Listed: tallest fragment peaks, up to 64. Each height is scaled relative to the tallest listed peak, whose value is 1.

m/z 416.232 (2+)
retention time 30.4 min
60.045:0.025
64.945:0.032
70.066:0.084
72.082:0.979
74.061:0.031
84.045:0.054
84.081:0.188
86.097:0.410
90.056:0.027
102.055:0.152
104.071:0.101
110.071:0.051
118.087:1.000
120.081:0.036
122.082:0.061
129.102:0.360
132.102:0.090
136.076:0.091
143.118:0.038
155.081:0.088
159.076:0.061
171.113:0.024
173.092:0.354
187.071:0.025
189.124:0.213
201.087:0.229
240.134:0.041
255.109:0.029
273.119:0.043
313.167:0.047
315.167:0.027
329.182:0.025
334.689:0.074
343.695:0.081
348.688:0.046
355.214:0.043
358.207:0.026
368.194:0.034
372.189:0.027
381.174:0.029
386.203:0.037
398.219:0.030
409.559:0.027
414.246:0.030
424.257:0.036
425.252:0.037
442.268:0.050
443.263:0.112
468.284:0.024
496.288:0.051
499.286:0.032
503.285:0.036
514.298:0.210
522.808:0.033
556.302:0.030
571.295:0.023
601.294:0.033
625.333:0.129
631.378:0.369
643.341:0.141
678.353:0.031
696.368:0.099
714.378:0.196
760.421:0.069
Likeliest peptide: AEKLGGSAV [near certain]
PTMs: none | Calculated mass: 830.4498 Da | Explained intensity: 70% | Backbone bonds with an ion: 7 of 8 | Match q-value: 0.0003 | Species: Homo sapiens
Fragment assignments:
60.045:0.025 (imm S)
64.945:0.032 (?)
70.066:0.084 (?)
72.082:0.979 (imm V)
74.061:0.031 (?)
84.045:0.054 (imm E-H2O)
84.081:0.188 (imm K-NH3)
86.097:0.410 (imm L/I)
90.056:0.027 (?)
102.055:0.152 (imm E)
104.071:0.101 (?)
110.071:0.051 (?)
118.087:1.000 (y1)
120.081:0.036 (?)
122.082:0.061 (?)
129.102:0.360 (?)
132.102:0.090 (?)
136.076:0.091 (?)
143.118:0.038 (?)
155.081:0.088 (?)
159.076:0.061 (SA internal)
171.113:0.024 (y2-H2O)
173.092:0.354 (a2)
187.071:0.025 (?)
189.124:0.213 (y2)
201.087:0.229 (b2)
240.134:0.041 (?)
255.109:0.029 (?)
273.119:0.043 (GGSA internal)
313.167:0.047 (b7-H2O 2+)
315.167:0.027 (y4-H2O)
329.182:0.025 (b3)
334.689:0.074 (?)
343.695:0.081 (?)
348.688:0.046 (b8-H2O 2+)
355.214:0.043 (?)
358.207:0.026 (?)
368.194:0.034 (?)
372.189:0.027 (y5-H2O)
381.174:0.029 (?)
386.203:0.037 (?)
398.219:0.030 (?)
409.559:0.027 (?)
414.246:0.030 (?)
424.257:0.036 (b4-H2O)
425.252:0.037 (?)
442.268:0.050 (b4)
443.263:0.112 (?)
468.284:0.024 (?)
496.288:0.051 (?)
499.286:0.032 (b5)
503.285:0.036 (y6)
514.298:0.210 (?)
522.808:0.033 (?)
556.302:0.030 (?)
571.295:0.023 (?)
601.294:0.033 (?)
625.333:0.129 (b7-H2O)
631.378:0.369 (y7)
643.341:0.141 (b7)
678.353:0.031 (?)
696.368:0.099 (b8-H2O)
714.378:0.196 (b8)
760.421:0.069 (y8)

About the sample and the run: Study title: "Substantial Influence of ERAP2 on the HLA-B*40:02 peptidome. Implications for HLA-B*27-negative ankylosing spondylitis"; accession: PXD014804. Organism(s): Homo sapiens. Conditions of this sample: strain: HMy2.C1R transfected with HLA-B*40:02; material: B lymphoblastoid cells; extract: HLA class I-bound peptides (W6/32 immunoaffinity, acid elution). Undigested sample; no protease applied. Instrument and fragmentation method: Q Exactive, HCD.